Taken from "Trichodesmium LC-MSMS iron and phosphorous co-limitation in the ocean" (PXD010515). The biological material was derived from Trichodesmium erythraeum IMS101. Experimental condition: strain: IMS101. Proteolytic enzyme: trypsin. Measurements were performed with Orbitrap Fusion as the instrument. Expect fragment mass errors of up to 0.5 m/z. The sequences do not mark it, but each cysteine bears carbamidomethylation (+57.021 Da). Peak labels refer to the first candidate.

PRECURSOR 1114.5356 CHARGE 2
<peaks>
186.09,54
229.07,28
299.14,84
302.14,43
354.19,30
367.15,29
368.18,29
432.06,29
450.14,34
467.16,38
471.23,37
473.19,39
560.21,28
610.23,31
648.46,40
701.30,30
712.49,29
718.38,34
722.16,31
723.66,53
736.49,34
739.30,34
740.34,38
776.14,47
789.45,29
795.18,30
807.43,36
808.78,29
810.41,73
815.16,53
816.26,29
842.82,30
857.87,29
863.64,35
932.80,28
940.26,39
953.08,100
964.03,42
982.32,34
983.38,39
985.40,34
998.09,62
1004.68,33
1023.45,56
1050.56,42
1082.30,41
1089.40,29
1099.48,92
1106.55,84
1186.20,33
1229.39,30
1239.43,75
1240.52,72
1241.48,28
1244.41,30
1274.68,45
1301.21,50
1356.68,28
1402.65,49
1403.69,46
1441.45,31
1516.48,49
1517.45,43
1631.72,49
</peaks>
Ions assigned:
mz,ion
186.09,b2
299.14,b3
712.49,b7
739.30,y5
810.41,y6
982.32,y8
1239.43,y11
1240.52,y11 iso1
1402.65,y12
1403.69,y12 iso1
1516.48,y13
1517.45,y13 iso1
Rank 1: GQIISVNNYSAVTAACLMCR
ID confidence: 0.90
Modifications: only the fixed ones
Calculated mass: 2227.0548 Da
Intensity explained: 24%
Bonds covered: 8 of 19
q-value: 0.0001
Source protein: Glycosyl transferase, family 2 (Tery_2707, Q111C8)
Taxon: Trichodesmium erythraeum
Precursor neutral mass: 2227.057 Da